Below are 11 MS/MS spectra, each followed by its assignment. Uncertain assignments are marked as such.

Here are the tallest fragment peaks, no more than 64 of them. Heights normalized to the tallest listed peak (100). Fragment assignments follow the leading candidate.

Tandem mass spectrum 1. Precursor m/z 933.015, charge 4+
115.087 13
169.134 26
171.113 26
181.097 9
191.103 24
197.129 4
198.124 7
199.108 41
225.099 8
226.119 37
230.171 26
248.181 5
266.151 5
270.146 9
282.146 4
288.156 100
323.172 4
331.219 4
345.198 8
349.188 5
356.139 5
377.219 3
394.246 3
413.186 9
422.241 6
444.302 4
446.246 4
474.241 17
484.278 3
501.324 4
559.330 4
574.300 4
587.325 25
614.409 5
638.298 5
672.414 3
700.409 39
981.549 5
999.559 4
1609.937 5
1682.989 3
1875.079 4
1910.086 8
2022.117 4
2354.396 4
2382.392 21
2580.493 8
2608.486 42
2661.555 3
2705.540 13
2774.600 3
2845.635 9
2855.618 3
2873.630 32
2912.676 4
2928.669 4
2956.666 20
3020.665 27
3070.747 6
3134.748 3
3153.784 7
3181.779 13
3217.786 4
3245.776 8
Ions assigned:
169.134: internal PV-CO
171.113: internal PT-CO
181.097: internal PT-H2O
191.103: y2
197.129: internal PV
198.124: internal PQ-CO
199.108: internal PT
226.119: internal PQ
230.171: cleaved tag
266.151: internal PPA
270.146: y3-H2O
288.156: y3
323.172: internal PQP
345.198: b1
413.186: internal PPAM(+15.99)
422.241: internal PQPV
446.246: a2
474.241: b2
484.278: y5
559.330: a3
587.325: b3
638.298: internal PPAM(+15.99)PQ
672.414: a4
700.409: b4
981.549: b7-H2O
999.559: b7
2354.396: a16
2382.392: b16
2580.493: a18
2608.486: b18
2705.540: b19
2845.635: a21
2855.618: b21-H2O
2873.630: b21
2956.666: b22-CH4SO
3020.665: b22
3181.779: b24-CH4SO
3217.786: a24
3245.776: b24
Putative IDs: {"(+229.16)-DEILPTTPISEQK(+229.16)GGK(+229.16)PEPPAM(+15.99)PQPVPTA": "good"}
Mods: a TMT 6/10/11-plex tag on the N-terminus, a TMT 6/10/11-plex tag on K13, a TMT 6/10/11-plex tag on K16 and oxidation on M22
Formula: C158[13C]12H277N36[15N]3O51S
Intensity explained: 84%
Cleavages seen: 13 of 28
Source protein: Small ribosomal subunit protein uS3 (RPS3, P23396)
Taxon: Homo sapiens
Neutral mass: 3728.031 Da

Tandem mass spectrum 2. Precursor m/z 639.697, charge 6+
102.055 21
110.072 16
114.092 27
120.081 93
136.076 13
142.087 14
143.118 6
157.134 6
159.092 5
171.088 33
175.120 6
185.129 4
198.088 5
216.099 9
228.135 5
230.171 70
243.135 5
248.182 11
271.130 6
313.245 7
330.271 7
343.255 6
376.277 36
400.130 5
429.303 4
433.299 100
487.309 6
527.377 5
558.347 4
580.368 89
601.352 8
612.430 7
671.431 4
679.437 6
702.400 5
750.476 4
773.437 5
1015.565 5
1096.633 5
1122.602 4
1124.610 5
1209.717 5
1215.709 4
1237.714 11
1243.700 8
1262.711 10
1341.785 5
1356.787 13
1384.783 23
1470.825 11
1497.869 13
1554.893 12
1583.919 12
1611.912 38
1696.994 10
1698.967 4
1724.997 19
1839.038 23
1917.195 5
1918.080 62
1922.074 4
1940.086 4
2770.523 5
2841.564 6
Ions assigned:
102.055: Imm-E
114.092: a1
120.081: Imm-F
142.087: b1
157.134: internal AL-CO
185.129: internal AL
198.088: internal NT-H2O
216.099: internal NT
228.135: internal LN
230.171: cleaved tag
243.135: a2
271.130: b2
376.277: y1
429.303: internal K(+229.16)A
433.299: y2
487.309: internal EK(+229.16)
558.347: internal EK(+229.16)A
580.368: y3
601.352: internal NEK(+229.16)
671.431: internal EK(+229.16)AL
679.437: y4
702.400: internal TNEK(+229.16)
750.476: y5
1209.717: a9
1237.714: b9
1356.787: a10
1384.783: b10
1497.869: b11
1554.893: b12
1583.919: a13
1611.912: b13
1696.994: a14
1724.997: b14
1839.038: b15
1922.074: b16-H2O
1940.086: b16
2770.523: b21
2841.564: b22
Putative IDs: {"(+42.01)-VEADRPGK(+229.16)LFIGGLNTETNEK(+229.16)ALEAVFGK(+229.16)": "firm"}
Mods: acetylation on the N-terminus, a TMT 6/10/11-plex tag on K8, a TMT 6/10/11-plex tag on K21 and a TMT 6/10/11-plex tag on K29
Formula: C164[13C]12H285N40[15N]3O51
Intensity explained: 74%
Cleavages seen: 17 of 28
Source protein: RNA-binding motif protein, X chromosome (RBMX, P38159)
Taxon: Homo sapiens
Neutral mass: 3832.138 Da

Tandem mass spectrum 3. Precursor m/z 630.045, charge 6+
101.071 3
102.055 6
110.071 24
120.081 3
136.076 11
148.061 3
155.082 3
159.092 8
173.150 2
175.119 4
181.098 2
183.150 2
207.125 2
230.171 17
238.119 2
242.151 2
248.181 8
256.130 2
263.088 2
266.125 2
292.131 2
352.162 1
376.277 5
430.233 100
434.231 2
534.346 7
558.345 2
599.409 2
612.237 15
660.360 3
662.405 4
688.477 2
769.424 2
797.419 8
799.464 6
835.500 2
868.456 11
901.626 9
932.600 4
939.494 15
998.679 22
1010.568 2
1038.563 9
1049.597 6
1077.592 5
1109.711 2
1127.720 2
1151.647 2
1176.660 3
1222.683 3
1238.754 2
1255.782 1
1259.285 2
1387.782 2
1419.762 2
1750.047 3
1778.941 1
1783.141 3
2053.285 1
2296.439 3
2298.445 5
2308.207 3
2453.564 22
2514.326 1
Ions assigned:
101.071: Imm-Q
102.055: Imm-E
110.071: Imm-H
230.171: cleaved tag
242.151: internal AAV
376.277: y1
599.409: internal AAVK(+229.16)
660.360: b4
769.424: a5
797.419: b5
868.456: b6
901.626: y4
939.494: b7
998.679: y5
1010.568: a8
1038.563: b8
1109.711: y6-H2O
1127.720: y6
1151.647: b9
1222.683: b10
1238.754: y7-NH3
1255.782: y7
1750.047: b13
Putative IDs: {"(+229.16)-AVEMHAAVIAAVK(+229.16)PLSSSSVLQEPPAK(+229.16)K(+229.16)": "good"}
Mods: a TMT 6/10/11-plex tag on the N-terminus, a TMT 6/10/11-plex tag on K13, a TMT 6/10/11-plex tag on K27 and a TMT 6/10/11-plex tag on K28
Formula: C159[13C]16H296N38[15N]4O46S
Intensity explained: 37%
Cleavages seen: 13 of 27
Source protein: Zinc finger CCCH domain-containing protein 11A (ZC3H11A, O75152)
Taxon: Homo sapiens
Neutral mass: 3774.226 Da

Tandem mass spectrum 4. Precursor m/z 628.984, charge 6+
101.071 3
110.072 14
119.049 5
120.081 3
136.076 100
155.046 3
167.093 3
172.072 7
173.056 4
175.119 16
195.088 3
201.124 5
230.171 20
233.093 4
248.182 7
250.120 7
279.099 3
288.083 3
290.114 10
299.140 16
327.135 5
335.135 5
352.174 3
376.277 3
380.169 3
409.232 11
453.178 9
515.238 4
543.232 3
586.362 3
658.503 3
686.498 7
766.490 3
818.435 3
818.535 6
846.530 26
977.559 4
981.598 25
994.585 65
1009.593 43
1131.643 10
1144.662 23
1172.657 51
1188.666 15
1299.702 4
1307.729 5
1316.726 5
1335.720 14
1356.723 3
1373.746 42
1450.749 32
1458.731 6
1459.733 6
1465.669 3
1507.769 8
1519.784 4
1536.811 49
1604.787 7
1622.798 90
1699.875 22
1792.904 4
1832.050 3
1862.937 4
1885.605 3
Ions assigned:
101.071: Imm-Q
110.072: Imm-H
136.076: Imm-Y
167.093: internal GH-CO
172.072: internal GN
173.056: internal DG
175.119: y1
195.088: internal GH
230.171: cleaved tag
279.099: internal YD
288.083: internal DGD
299.140: internal YY-CO
327.135: internal YY
335.135: internal GNY
380.169: internal GQGH
409.232: y3
586.362: internal PMK(+229.16)
658.503: a2
686.498: b2
766.490: y4
818.535: a3
846.530: b3
977.559: y6-NH3
981.598: a4
994.585: y6
1009.593: b4
1131.643: y7
1144.662: a5
1172.657: b5
1188.666: y8
1299.702: y9-NH3
1307.729: a6
1316.726: y9
1335.720: b6
1356.723: y10-NH3
1373.746: y10
1450.749: b7
1507.769: b8
1519.784: y11-NH3
1536.811: y11
1604.787: b9-H2O
1622.798: b9
1699.875: y12
1792.904: b11
1862.937: y13
Putative IDs: {"(+229.16)-K(+229.16)VC(+57.02)YYYDGDIGNYYYGQGHPMK(+229.16)PHR": "firm"}
Mods: a TMT 6/10/11-plex tag on the N-terminus, a TMT 6/10/11-plex tag on K1, carbamidomethylation on C3 and a TMT 6/10/11-plex tag on K22
Formula: C164[13C]12H253N40[15N]3O45S2
Intensity explained: 90%
Cleavages seen: 20 of 24
Source protein: Histone deacetylase 2 (HDAC2, Q92769)
Taxon: Homo sapiens
Neutral mass: 3767.860 Da

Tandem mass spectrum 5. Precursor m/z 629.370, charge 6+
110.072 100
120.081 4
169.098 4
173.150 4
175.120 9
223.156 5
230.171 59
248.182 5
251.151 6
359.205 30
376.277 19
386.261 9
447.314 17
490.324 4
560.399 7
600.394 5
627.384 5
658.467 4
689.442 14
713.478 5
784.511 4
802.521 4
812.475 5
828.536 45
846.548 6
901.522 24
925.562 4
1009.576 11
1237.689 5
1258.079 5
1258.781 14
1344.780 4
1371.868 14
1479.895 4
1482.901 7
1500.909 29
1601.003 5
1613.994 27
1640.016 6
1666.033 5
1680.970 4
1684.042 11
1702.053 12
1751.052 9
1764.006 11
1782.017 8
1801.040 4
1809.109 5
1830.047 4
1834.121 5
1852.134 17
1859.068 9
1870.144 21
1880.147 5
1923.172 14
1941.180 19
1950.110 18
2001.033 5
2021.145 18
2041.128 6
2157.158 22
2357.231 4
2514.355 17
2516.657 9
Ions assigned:
110.072: Imm-H
169.098: internal PA
223.156: internal HL-CO
230.171: cleaved tag
251.151: internal HL
376.277: y1
447.314: y2
560.399: y3
600.394: internal EIK(+229.16)
658.467: b2
689.442: y4
713.478: internal LEIK(+229.16)
828.536: b4-H2O
846.548: b4
901.522: y6
1258.781: y7
1371.868: y8
1482.901: y9-H2O
1500.909: y9
1601.003: b9
1613.994: y10
1684.042: b10-H3PO4
1751.052: y11
1764.006: b10-H2O
1782.017: b10
1852.134: b12-H3PO4
1923.172: b13-H3PO4
1950.110: b12
2021.145: b13
Putative IDs: {"(+229.16)-AK(+229.16)TSPVK(+229.16)SNT(+79.97)PAAHLEIK(+229.16)PDELAK(+229.16)": "tentative", "(+229.16)-AK(+229.16)TSPVK(+229.16)S(+79.97)NTPAAHLEIK(+229.16)PDELAK(+229.16)": "speculative", "(+229.16)-AK(+229.16)TS(+79.97)PVK(+229.16)SNTPAAHLEIK(+229.16)PDELAK(+229.16)": "speculative"}
Source protein: SPATS2-like protein (SPATS2L, Q9NUQ6)
Taxon: Homo sapiens
Neutral mass: 3770.176 Da

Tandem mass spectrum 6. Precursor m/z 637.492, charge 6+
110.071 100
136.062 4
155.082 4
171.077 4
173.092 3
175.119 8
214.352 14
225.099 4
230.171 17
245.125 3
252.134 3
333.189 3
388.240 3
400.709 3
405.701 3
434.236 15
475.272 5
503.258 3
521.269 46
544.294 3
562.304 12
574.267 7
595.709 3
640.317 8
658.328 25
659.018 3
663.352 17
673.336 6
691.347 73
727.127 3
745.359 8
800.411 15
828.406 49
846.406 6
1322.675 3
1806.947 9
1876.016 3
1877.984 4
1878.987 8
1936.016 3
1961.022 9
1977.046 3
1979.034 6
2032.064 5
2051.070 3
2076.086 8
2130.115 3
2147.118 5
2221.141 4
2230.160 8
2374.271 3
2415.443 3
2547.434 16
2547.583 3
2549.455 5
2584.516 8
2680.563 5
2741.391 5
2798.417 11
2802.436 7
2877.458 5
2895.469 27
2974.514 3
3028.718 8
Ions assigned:
110.071: Imm-H
155.082: internal PG
173.092: internal AT
175.119: y1
225.099: internal SH
230.171: cleaved tag
245.125: y2-NH3
252.134: y5-H2O++
333.189: y3
388.240: b2
405.701: b6-H2O++
434.236: y4
475.272: b3
503.258: y5-H2O
521.269: y5
544.294: b4-H2O
562.304: b4
640.317: y6-H2O
658.328: y6
663.352: a5
673.336: b5-H2O
691.347: b5
745.359: y7
800.411: a6
828.406: b6
846.406: y8
1322.675: y23++
2741.391: y24
2798.417: y25
2802.436: b23
2877.458: y26-H2O
2895.469: y26
2974.514: b25
Putative IDs: {"(+229.16)-SASSEHPPGPSESK(+229.16)HAFRPTNAATATSHSTASR": "firm"}
Mods: a TMT 6/10/11-plex tag on the N-terminus and a TMT 6/10/11-plex tag on K14
Formula: C155[13C]8H257N49[15N]2O55
Intensity explained: 74%
Cleavages seen: 17 of 32
Source protein: Pleckstrin homology domain-containing family A member 1 (PLEKHA1, Q9HB21)
Taxon: Homo sapiens
Neutral mass: 3818.908 Da

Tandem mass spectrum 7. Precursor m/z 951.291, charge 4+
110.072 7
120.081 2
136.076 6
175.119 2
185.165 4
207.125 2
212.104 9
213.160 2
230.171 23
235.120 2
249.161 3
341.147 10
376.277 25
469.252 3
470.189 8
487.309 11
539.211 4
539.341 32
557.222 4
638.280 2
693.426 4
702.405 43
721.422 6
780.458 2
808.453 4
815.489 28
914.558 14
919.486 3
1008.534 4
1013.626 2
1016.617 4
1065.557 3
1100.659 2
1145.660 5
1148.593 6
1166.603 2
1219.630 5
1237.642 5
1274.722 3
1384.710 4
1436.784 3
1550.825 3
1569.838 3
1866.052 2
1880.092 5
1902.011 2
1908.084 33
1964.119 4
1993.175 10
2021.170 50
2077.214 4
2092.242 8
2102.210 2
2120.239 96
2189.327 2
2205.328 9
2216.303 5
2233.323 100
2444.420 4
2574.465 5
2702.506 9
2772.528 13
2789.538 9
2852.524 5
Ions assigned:
136.076: Imm-Y
185.165: internal IV-CO
212.104: internal PN
213.160: internal IV
230.171: cleaved tag
341.147: internal PNE
376.277: y1
470.189: internal PNEE
539.341: y2
557.222: internal PNEES
702.405: y3
815.489: y4
914.558: y5
1013.626: y6
1016.617: b5
1100.659: y7
1145.660: b6
1436.784: b8
1550.825: b9
1569.838: y11
1880.092: a10
1908.084: b10
1993.175: a11
2021.170: b11
2092.242: a12
2102.210: b12-H2O
2120.239: b12
2205.328: a13
2216.303: b13-NH3
2233.323: b13
2444.420: b15
2702.506: b17
2772.528: b18-NH3
2789.538: b18
Putative IDs: {"(+229.16)-VK(+229.16)NSEEQYNK(+229.16)IVIPNEESVVIYYK(+229.16)": "firm"}
Mods: a TMT 6/10/11-plex tag on the N-terminus, a TMT 6/10/11-plex tag on K2, a TMT 6/10/11-plex tag on K10 and a TMT 6/10/11-plex tag on K24
Formula: C163[13C]16H285N35[15N]4O50
Intensity explained: 84%
Cleavages seen: 16 of 23
Source protein: Exosome RNA helicase MTR4 (MTREX, P42285)
Taxon: Homo sapiens
Neutral mass: 3801.135 Da

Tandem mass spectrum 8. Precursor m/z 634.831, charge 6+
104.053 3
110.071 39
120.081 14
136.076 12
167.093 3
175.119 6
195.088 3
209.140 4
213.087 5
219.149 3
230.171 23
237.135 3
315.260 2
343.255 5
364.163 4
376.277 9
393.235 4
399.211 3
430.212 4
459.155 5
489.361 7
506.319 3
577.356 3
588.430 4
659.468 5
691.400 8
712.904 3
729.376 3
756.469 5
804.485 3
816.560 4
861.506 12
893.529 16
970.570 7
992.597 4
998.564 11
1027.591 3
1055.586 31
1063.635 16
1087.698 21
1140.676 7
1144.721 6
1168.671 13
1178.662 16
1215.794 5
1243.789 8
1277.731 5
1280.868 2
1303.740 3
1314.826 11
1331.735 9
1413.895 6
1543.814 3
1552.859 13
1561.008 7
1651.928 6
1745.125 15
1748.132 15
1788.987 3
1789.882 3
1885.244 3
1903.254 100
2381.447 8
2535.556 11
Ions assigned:
104.053: Imm-M
110.071: Imm-H
120.081: Imm-F
136.076: Imm-Y
167.093: internal GH-CO
175.119: y1
195.088: internal GH
209.140: internal HV-CO
213.087: internal PD
230.171: cleaved tag
237.135: internal HV
364.163: internal PEH
393.235: b1
399.211: y3
459.155: internal PDMD
506.319: b2
577.356: b3
691.400: b4
712.904: y10++
756.469: y4
804.485: b5
861.506: b6
893.529: y5
970.570: a7
992.597: y6
998.564: b7
1027.591: a8
1055.586: b8
1063.635: y7
1140.676: a9
1168.671: b9
1178.662: y8
1277.731: y9
1303.740: a10
1331.735: b10
1543.814: b12
1552.859: y12
1651.928: y13
1788.987: y14
1789.882: b14
Putative IDs: {"(+229.16)-YIANLGHGLYPDMDPEHVGAFVDAVHK(+229.16)HSR": "firm"}
Mods: a TMT 6/10/11-plex tag on the N-terminus and a TMT 6/10/11-plex tag on K27
Formula: C166[13C]8H261N45[15N]2O47S
Intensity explained: 56%
Cleavages seen: 24 of 29
Source protein: Uroporphyrinogen decarboxylase (UROD, P06132)
Taxon: Homo sapiens
Neutral mass: 3802.942 Da

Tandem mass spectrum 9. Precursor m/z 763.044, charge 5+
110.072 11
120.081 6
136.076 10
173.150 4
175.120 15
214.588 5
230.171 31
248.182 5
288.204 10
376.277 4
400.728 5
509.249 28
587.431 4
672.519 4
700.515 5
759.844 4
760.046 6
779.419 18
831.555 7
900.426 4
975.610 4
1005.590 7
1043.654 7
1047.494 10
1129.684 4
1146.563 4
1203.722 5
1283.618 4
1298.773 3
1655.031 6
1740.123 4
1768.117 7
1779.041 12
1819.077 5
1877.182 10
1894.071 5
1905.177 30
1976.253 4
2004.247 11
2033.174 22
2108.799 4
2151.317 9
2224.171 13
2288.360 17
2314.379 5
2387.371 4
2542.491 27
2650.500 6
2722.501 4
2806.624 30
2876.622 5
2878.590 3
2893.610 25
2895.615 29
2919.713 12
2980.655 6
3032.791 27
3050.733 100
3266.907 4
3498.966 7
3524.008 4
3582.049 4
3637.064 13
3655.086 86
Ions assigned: no ion series assigned
Putative IDs: unidentified
Neutral mass: 3810.184 Da

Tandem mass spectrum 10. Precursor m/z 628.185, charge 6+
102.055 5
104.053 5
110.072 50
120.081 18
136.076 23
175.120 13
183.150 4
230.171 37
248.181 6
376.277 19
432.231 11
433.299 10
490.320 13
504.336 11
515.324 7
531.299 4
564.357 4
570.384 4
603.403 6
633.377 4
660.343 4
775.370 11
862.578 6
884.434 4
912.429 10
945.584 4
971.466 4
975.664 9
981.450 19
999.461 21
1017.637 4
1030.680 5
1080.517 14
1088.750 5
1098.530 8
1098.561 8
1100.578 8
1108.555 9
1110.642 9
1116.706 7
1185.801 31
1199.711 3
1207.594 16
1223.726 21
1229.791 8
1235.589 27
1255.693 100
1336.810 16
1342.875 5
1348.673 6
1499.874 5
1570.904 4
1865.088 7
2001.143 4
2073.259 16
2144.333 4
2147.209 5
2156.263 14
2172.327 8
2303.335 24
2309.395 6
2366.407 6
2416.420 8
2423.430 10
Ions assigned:
102.055: Imm-E
110.072: Imm-H
120.081: Imm-F
230.171: cleaved tag
376.277: y1
432.231: b2
531.299: b3
660.343: b4
775.370: b5
862.578: y3
884.434: a6
912.429: b6
971.466: a7
975.664: y4
981.450: b7-H2O
999.461: b7
1080.517: b8-H2O
1088.750: y5
1098.530: b8
1185.801: y6
1199.711: y16-H2O++
1207.594: a9
1235.589: b9
1348.673: b10
2156.263: y14
2303.335: y15
2416.420: y16
Putative IDs: {"(+229.16)-SDVEDHSVHLLFSANRWEQVPLIK(+229.16)EK(+229.16)": "firm"}
Mods: a TMT 6/10/11-plex tag on the N-terminus, a TMT 6/10/11-plex tag on K24 and a TMT 6/10/11-plex tag on K26
Formula: C162[13C]12H274N41[15N]3O48
Intensity explained: 50%
Cleavages seen: 16 of 25
Source protein: Thymidylate kinase (DTYMK, P23919)
Taxon: Homo sapiens
Neutral mass: 3763.066 Da

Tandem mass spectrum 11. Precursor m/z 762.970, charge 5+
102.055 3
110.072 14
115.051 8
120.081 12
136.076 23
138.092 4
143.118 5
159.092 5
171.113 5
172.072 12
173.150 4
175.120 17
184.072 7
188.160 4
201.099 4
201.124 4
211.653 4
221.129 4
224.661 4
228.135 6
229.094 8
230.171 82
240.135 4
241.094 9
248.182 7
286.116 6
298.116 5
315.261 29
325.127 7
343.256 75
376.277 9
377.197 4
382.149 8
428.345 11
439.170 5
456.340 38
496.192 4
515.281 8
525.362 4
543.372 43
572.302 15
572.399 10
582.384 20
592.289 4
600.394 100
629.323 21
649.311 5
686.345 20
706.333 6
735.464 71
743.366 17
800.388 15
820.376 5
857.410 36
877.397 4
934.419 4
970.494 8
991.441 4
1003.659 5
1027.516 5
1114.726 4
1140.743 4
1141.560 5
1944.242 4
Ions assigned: no ion series assigned
Putative IDs: no reliable match
Neutral mass: 3809.814 Da

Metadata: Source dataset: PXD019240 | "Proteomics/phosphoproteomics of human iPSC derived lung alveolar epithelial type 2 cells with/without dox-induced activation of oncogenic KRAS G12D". Derived from Homo sapiens. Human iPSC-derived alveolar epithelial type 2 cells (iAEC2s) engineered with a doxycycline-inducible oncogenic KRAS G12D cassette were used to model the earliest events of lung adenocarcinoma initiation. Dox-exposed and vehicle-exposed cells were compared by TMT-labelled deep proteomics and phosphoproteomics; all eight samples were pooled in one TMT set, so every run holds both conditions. Protease used: trypsin. The mass spectrometer was Q Exactive HF-X. Where isotope peaks gave a fragment's charge, it was converted to its singly charged m/z.